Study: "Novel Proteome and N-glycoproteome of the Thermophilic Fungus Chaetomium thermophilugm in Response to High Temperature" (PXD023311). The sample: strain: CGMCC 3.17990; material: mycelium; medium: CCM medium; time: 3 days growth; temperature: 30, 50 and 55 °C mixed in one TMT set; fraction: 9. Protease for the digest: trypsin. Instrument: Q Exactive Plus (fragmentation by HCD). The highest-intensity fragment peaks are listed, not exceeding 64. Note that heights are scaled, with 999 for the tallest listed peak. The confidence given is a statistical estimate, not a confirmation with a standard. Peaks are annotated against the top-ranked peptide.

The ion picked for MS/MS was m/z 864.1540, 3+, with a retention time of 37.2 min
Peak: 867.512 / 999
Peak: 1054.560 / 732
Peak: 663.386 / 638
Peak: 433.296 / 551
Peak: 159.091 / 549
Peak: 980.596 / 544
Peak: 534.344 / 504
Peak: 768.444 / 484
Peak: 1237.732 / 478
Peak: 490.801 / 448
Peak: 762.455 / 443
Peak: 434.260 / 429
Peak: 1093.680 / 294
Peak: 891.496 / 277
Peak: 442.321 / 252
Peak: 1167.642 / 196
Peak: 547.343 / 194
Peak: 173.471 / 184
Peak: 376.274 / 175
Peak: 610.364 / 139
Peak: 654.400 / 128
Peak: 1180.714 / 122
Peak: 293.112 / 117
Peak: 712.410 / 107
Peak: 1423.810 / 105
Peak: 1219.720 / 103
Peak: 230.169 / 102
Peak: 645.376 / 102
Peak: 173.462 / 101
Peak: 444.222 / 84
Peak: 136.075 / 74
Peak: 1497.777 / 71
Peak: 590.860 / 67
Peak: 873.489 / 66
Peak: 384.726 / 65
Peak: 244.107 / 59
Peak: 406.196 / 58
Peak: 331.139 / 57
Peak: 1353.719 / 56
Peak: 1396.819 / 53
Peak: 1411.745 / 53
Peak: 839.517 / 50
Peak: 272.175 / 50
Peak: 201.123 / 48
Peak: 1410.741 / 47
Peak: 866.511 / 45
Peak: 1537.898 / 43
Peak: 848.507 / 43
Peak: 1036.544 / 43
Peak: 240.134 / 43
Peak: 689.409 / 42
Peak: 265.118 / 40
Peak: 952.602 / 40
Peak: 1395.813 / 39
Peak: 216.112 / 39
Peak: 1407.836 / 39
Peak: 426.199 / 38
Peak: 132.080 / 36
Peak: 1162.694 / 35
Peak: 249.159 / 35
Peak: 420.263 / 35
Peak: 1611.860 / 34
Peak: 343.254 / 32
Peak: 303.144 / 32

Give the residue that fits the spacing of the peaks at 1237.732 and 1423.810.
Between the peaks lies a gap of 186.078, matching tryptophan (W), for which the residue mass is 186.079.

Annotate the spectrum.
Y immonium = 136.08, W immonium = 159.09, internal-LS = 201.12, internal-GW-CO = 216.11, cleaved tag = 230.17, internal-GW = 244.11, internal-YE-CO = 265.12, internal-YE = 293.11, internal-SGW = 331.14, b1 = 343.25, y1 = 376.27, internal-IYE = 406.20, internal-VPDN = 426.20, y2 = 433.30, b2 = 442.32, internal-LSGW = 444.22, y3 = 534.34, y4-H2O = 645.38, b4 = 654.40, y4 = 663.39, y5 = 762.46, b5 = 768.44, a6 = 839.52, b6 = 867.51, y6-H2O = 873.49, y6 = 891.50, a7 = 952.60, b7 = 980.60, y7-H2O = 1036.54, y7 = 1054.56, b8 = 1093.68, b9-H2O = 1162.69, y8 = 1167.64, b9 = 1180.71, b10-H2O = 1219.72, b10 = 1237.73, y9 = 1353.72, a11 = 1395.81, a11 isotope = 1396.82, y10 = 1410.74, y10 isotope = 1411.75, b11 = 1423.81, y11 = 1497.78

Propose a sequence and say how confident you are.
[+229.1629]-LVPDNVILSGWIYEVETGK[+229.1629]
Confidence: high

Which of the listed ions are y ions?
y1, y2, y3, y4, y5, y6, y7, y8, y9, y10 and y11.